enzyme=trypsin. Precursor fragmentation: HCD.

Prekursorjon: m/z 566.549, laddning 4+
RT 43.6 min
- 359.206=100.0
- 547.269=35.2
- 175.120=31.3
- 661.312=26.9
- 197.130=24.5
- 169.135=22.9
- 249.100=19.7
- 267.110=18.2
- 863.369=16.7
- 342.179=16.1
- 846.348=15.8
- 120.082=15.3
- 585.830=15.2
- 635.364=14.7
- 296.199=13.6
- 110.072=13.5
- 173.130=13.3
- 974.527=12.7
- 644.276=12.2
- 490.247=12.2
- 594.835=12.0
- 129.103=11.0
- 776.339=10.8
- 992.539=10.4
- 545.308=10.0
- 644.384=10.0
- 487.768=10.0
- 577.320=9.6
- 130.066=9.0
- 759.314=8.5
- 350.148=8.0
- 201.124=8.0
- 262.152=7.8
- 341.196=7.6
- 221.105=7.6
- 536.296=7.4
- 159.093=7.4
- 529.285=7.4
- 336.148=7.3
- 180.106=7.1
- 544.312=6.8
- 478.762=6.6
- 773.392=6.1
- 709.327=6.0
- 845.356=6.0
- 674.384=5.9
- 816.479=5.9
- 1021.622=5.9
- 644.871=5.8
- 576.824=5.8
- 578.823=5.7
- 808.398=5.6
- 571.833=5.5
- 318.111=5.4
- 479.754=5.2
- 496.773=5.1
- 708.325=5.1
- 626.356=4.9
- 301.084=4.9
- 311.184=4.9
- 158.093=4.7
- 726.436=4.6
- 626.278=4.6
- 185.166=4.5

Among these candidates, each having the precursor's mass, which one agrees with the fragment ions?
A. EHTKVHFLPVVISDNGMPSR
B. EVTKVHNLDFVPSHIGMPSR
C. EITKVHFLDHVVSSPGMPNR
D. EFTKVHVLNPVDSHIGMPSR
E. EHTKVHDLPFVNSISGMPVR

The peptide is EHTKVHFLPVVISDNGMPSR (A).

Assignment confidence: confident
Marked peaks: 110.072 = immonium H; 120.082 = immonium F; 158.093 = y1-NH3; 169.135 = internal PV-CO; 173.130 = internal IS-CO; 175.120 = y1; 180.106 = y3++; 197.130 = internal PV; 201.124 = internal IS; 249.100 = b2-H2O; 262.152 = y2; 267.110 = b2; 296.199 = internal PVV; 341.196 = y3-H2O; 342.179 = y3-NH3; 350.148 = b3-H2O; 359.206 = y3; 487.768 = b8-H2O++; 490.247 = y4; 496.773 = b8++; 536.296 = b9-H2O++; 547.269 = y5; 585.830 = b10-H2O++; 594.835 = b10++; 635.364 = b11-H2O++; 661.312 = y6; 759.314 = y7-NH3; 776.339 = y7; 845.356 = y8-H2O; 846.348 = y8-NH3; 863.369 = y8; 974.527 = b8-H2O; 992.539 = b8